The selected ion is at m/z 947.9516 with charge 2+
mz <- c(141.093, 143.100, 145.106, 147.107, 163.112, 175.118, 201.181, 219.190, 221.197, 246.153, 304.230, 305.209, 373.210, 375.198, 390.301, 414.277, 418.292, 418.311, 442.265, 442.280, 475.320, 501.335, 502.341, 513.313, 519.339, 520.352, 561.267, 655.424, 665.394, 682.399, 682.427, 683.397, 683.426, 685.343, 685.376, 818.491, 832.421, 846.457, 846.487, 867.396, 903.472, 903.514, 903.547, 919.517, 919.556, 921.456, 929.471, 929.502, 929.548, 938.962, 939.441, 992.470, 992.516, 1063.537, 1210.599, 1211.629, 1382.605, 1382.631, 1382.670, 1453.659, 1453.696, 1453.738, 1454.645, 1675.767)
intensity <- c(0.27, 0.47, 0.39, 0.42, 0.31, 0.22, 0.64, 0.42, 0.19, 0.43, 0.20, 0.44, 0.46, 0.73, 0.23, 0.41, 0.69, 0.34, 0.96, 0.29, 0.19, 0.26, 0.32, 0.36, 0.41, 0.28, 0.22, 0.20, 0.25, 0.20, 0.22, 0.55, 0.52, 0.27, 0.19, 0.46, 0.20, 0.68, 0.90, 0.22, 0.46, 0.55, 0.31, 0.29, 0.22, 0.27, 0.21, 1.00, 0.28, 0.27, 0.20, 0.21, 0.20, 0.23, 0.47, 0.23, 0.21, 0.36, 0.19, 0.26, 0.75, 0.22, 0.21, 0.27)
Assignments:
- y1 +R, 175.118
- y2 +A, 246.153
- y3 +E, 375.198
- y5 +AD, 561.267
- y9, 921.456
- y10 +A, 992.470
- y11 +A, 1063.537
- y12 +F, 1210.599
- y14 +GD, 1382.631
- y15 +A, 1453.659
- b1 +(+304.21)-H, 442.265
- b2 +A, 513.313
- b5 +GDF, 832.421
- b6 +A, 903.472
- a1, 414.277
- prec-H2O++, 938.962
- prec-NH3++, 939.441
Interpretation: (+304.21)-HAGDFAAAAAFADEAR
Probability correct: 0.99
Next best: none
Modified residues: an iTRAQ 8-plex tag on the N-terminus | Error: -20.6 ppm | Intensity explained: 27% | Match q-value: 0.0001 | Neutral mass: 1893.889 Da | Order taken from the database: G3-D4, A8-F11, A12-D13

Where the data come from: Sample: Arachis hypogaea. Conditions of this sample: run type: fraction series; material: shell; extract: high-pH reversed-phase peptide fraction; itraq channels: mixed treatment conditions. Proteins were cut into peptides with trypsin. The mass spectrometer used for acquisition was TripleTOF 5600.